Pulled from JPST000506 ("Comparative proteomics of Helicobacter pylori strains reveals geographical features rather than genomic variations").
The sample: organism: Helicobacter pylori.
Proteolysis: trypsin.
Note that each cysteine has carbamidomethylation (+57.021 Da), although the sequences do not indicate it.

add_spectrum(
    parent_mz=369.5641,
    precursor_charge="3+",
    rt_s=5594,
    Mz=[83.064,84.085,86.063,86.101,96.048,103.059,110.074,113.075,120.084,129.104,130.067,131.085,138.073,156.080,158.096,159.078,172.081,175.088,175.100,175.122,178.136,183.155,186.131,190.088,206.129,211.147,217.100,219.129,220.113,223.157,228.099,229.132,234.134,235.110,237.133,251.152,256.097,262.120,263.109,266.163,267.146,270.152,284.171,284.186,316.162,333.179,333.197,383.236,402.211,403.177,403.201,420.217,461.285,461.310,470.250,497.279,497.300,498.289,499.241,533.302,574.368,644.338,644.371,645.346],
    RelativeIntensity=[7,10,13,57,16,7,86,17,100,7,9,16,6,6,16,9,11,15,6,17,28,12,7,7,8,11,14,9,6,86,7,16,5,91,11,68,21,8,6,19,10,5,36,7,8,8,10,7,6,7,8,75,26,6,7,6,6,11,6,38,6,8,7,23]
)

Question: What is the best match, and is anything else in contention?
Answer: HIPIIISSAR
Posterior probability: 99%

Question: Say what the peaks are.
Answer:
m/z 223.157: a2
m/z 251.152: b2
m/z 316.162: y3-NH3
m/z 402.211: y4-H2O
m/z 420.217: y4
m/z 461.285: b4
m/z 533.302: y5
m/z 574.368: b5

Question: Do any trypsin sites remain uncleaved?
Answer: No site was missed.